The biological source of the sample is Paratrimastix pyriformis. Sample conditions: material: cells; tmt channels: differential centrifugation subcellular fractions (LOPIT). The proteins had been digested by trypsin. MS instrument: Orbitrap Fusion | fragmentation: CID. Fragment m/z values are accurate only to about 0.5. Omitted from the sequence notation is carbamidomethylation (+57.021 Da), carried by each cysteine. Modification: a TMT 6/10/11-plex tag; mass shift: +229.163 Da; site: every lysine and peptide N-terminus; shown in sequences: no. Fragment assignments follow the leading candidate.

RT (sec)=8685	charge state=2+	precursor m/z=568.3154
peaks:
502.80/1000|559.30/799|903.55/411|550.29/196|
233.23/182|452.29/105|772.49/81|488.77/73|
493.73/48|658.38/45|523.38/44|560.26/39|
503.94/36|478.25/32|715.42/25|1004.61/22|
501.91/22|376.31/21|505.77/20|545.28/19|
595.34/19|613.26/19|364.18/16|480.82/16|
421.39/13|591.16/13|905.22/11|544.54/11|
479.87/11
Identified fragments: y2 +TL at 233.23; y3 +M at 364.18; y5 +GG at 478.25; b4 at 658.38; b5 +G at 715.42; b6 +G at 772.49; b7 +M at 903.55; b8 +T at 1004.61; precursor-H2O^2+ at 559.30
Leading candidate: SLDLGGMTL
Confidence: secure, 99%
PTMs: only the fixed ones
Elemental formula: C46[13C]4H87N10[15N]O16S
Protein's organism: Paratrimastix pyriformis
Measured neutral mass: 1134.616 Da
Stretches of unproven order: S1-L4